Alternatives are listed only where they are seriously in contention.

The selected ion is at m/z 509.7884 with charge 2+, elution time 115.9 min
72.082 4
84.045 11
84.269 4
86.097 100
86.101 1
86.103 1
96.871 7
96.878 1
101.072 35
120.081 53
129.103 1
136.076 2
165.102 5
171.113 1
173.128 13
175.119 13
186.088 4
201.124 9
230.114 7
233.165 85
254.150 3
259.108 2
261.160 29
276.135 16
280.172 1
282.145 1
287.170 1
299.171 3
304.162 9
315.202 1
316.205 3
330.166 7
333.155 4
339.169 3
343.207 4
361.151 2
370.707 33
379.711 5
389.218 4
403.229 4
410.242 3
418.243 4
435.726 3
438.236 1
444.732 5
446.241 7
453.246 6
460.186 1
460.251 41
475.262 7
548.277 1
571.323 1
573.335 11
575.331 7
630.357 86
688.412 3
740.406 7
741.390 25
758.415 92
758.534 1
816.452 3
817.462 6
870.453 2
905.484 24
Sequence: IFQGIGVER
Confidence: almost certain, 99%
Chemical formula: C46H75N13O13; Calculated mass: 1017.5607 Da; Error: +1.5 ppm; Matched intensity: 85%; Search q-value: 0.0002; Measured neutral mass: 1017.562 Da; Stretches of unproven order: none
Assignments:
  72.082 immonium V
  84.045 immonium E-H2O
  86.097 immonium L/I
  101.072 immonium Q
  120.081 immonium F
  171.113 GI internal
  175.119 y1
  186.088 QG internal
  233.165 a2
  261.160 b2
  276.135 FQ internal
  287.170 y5++
  299.171 QGI internal
  304.162 y2
  333.155 FQG internal
  370.707 y7-H2O++
  379.711 y7++
  389.218 b3
  403.229 y3
  444.732 y8-NH3++
  446.241 b4
  453.246 y8++
  460.251 y4
  573.335 y5
  630.357 y6
  740.406 y7-H2O
  741.390 y7-NH3
  758.415 y7
  905.484 y8
Likely also present: SLEIVGVGSR/2 at m/z 508.79, with b2 201.124, b3 330.166, y4 418.243, y5 475.262, y8 816.452

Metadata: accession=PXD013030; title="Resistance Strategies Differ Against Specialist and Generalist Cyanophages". Conditions of this sample: organism: Synechococcus; treatment: cyanophage infection. Proteolysis was carried out with trypsin. Peptides were fragmented with HCD and the spectra were recorded on Q Exactive.